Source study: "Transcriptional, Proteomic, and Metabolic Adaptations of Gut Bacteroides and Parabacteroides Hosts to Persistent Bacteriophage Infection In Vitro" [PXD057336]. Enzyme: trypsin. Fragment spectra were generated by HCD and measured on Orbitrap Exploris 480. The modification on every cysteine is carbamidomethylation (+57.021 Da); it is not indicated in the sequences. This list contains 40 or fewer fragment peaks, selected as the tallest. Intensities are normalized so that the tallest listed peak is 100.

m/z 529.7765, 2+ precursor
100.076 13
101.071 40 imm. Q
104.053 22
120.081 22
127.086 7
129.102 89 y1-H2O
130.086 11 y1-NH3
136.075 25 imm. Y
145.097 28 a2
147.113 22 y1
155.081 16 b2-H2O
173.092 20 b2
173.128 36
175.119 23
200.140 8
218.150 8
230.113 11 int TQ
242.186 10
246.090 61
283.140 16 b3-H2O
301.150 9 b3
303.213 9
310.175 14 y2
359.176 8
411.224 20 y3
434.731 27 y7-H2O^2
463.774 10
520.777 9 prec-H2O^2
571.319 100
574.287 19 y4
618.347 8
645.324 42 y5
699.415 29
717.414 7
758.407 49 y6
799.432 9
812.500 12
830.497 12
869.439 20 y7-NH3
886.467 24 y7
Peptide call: ATQLAYTYK
Match probability: 99%
PTMs: none | Bonds covered: 7 of 8 | Observed mass: 1057.538 Da | Order taken from the database: A1-T2
Further peaks fit a co-eluting peptide: MNIKPLADR/2 at m/z 529.29, with 175.119 is y1 | 246.090 is b2 | 359.176 is b3 | 571.319 is y5 | 699.415 is y6 | 812.500 is y7